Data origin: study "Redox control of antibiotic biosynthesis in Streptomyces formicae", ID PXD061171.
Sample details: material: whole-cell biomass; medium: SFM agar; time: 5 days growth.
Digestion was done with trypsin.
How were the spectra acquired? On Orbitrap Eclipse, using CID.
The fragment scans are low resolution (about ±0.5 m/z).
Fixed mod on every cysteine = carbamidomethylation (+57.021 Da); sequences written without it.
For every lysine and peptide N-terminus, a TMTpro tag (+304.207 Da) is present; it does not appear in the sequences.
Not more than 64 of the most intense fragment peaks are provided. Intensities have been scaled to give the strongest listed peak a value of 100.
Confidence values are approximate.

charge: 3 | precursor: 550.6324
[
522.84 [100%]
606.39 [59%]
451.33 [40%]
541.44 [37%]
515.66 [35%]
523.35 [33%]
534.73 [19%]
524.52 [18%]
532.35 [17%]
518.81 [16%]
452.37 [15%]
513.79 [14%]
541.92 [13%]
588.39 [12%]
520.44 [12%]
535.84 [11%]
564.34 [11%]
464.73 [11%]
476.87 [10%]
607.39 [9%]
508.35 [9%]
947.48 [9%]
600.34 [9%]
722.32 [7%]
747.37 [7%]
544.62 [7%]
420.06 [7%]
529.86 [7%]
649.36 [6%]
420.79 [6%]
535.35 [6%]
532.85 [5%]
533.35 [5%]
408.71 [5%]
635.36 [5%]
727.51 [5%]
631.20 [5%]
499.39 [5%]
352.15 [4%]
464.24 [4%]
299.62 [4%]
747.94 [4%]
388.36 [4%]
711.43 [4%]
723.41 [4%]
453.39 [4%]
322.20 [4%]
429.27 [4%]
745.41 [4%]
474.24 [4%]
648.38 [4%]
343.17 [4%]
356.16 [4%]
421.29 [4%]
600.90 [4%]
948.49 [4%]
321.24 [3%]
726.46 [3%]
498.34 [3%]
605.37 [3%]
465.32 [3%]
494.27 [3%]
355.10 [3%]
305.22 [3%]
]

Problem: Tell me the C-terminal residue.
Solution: It is arginine (R).

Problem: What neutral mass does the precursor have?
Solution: From (m/z − 1.00728) × 3 we get 1648.875 Da.

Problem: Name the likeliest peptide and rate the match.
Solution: DVSPPGASALEFR
Posterior probability: 99%

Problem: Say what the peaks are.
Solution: {"322.20": "y2", "451.33": "y3", "452.37": "y3 isotope", "464.73": "b7²⁺", "474.24": "y9²⁺", "508.35": "b8²⁺", "513.79": "y10-H2O²⁺", "522.84": "y10²⁺", "534.73": "b9-H2O²⁺", "564.34": "y4", "588.39": "b3-H2O", "600.34": "b10²⁺", "606.39": "b3", "607.39": "b3 isotope", "635.36": "y5", "722.32": "y6", "723.41": "y6 isotope", "947.48": "y9", "948.49": "y9 isotope"}

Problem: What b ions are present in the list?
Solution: b3, b7, b8 and b10.

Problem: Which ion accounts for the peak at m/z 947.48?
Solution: It is y9 at m/z 947.48: the last 9 residues (PGASALEFR), charge 1+.

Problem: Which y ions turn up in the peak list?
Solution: y2, y3, y4, y5, y6, y9 and y10.